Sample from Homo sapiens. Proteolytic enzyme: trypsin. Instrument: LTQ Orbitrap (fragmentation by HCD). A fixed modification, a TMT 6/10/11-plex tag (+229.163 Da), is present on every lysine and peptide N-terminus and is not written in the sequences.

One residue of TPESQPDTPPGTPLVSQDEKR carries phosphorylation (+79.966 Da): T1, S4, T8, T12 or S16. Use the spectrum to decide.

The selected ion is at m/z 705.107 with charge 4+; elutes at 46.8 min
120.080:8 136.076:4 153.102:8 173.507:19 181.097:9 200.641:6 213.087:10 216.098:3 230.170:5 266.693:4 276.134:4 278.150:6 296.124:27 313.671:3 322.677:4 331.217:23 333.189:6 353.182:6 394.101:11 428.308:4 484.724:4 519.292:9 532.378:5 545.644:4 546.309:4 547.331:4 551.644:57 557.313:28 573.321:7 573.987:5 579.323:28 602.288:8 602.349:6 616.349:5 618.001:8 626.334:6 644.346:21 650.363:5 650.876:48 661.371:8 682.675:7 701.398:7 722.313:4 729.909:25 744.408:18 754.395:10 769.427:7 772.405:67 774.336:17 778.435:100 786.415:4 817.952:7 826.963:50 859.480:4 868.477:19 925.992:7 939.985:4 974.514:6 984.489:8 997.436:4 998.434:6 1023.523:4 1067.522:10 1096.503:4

So it is T8: TPESQPDT[+79.9663]PPGTPLVSQDEKR. Supporting ion data: b4 at 644.346, b5 at 772.405 and b7 at 984.489. Fit: T8, not S4. The observation of y13³⁺ at 551.644, y12²⁺ at 778.435 and y13²⁺ at 826.963 is consistent with T8 and inconsistent with T12. Ion evidence (b3 at 557.313, b4 at 644.346 and b5 at 772.405) fits T8, not T1.

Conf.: 99%
Peak annotations: 532.378 is y2, 266.693 is y2²⁺, 602.349 is y8²⁺, 650.876 is y9²⁺, 701.398 is y10²⁺, 729.909 is y11²⁺, 778.435 is y12²⁺, 519.292 is y12³⁺, 826.963 is y13²⁺, 551.644 is y13³⁺, 682.675 is y16³⁺, 331.217 is b1, 557.313 is b3, 644.346 is b4, 772.405 is b5, 984.489 is b7, 974.514 is y6-NH3, 769.427 is y12-H2O²⁺, 817.952 is y13-H2O²⁺, 868.477 is y14-H3PO4²⁺, 925.992 is y15-H3PO4²⁺, 626.334 is b4-H2O, 754.395 is b5-H2O, 1067.522 is b8-H3PO4, 616.349 is a4, 744.408 is a5, 213.087 is PD internal, 216.098 is SQ internal, 353.182 is PPGT internal, 394.101 is PDT[+79.9663] internal, 230.170 is cleaved tag